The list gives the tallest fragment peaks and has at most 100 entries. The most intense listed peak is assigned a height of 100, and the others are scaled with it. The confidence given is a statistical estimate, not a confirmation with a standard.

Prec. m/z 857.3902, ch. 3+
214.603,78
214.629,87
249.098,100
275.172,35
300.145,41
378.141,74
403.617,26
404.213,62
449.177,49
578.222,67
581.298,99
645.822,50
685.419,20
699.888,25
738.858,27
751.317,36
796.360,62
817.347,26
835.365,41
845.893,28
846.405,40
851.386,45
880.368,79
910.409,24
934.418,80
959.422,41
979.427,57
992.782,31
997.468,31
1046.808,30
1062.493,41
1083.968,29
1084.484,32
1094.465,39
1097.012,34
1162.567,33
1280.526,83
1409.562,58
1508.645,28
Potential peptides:
#1 (pyro)-QHEAEKEVKVEGEDVEMTDEGAK (0.99)
Monoisotopic mass: 2569.1490 Da
Precursor mass error: -0.1 ppm
Intensity explained: 70%
Protein: Cell division control protein 48 (CDC48, P25694)
Protein's organism: Saccharomyces cerevisiae
Peak annotations:
  249.098 b(2)
  275.172 y(3)
  378.141 b(3)
  404.213 y(4)
  449.177 b(4)
  578.222 b(5)
  581.298 b(10)++
  645.822 b(11)++
  738.858 b(13)++
  751.317 y(7)
  796.360 b(14)++
  817.347 b(7)-H2O
  835.365 b(7)
  845.893 b(15)++
  851.386 prec-H2O+++
  880.368 y(8)
  910.409 b(16)++
  934.418 b(8)
  979.427 y(9)
  1083.968 b(19)++
  1094.465 y(10)
  1097.012 y(20)++
  1280.526 y(12)
  1409.562 y(13)
  1508.645 y(14)

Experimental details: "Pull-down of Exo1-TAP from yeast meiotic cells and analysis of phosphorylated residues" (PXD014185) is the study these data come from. The sample was obtained from Saccharomyces cerevisiae. TAP pull-down on IgG magnetic beads with benzonase, SDS-PAGE, Exo1-TAP band excised, in-gel trypsin/LysC digestion; nanoLC C18 91 min gradient, Q Exactive HF-X, top20 HCD DDA. The sample: strain: VBD2070; material: meiotic cells; genotype: ndt80 deletion, Exo1-TAP, inducible CDC5; treatment: CDC5 induction; time: 8 h 15 min in meiosis (1 h 15 min after CDC5 induction); medium: sporulation medium; extract: Exo1-TAP pull-down, excised gel band. Proteins were digested with trypsin. Spectra from Q Exactive HF-X, fragmentation method HCD.